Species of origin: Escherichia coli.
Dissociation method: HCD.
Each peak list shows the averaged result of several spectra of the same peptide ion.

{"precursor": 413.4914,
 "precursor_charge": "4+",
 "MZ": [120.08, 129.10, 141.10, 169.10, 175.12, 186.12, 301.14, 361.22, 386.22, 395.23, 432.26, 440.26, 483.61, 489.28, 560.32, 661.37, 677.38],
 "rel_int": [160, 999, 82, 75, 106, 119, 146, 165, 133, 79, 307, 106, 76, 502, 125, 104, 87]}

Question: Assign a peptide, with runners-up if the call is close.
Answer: GKFYRPLKTQASVR
Posterior probability: 0.99

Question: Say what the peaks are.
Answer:
| m/z | ion |
|---|---|
| 120.08 | imm(F) |
| 169.10 | b2-NH3 |
| 175.12 | y1 |
| 186.12 | b2 |
| 361.22 | y3 |
| 395.23 | y7++ |
| 432.26 | y4 |
| 440.26 | y11+++ |
| 489.28 | y12+++ |
| 560.32 | y5 |
| 661.37 | y6 |

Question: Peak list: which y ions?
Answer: y1, y3, y4, y5, y6, y7, y11 and y12.

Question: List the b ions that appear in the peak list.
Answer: b2.

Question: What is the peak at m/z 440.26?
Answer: The peak at m/z 440.26 comes from y11+++, that is, the last 11 residues (YRPLKTQASVR), charge 3+.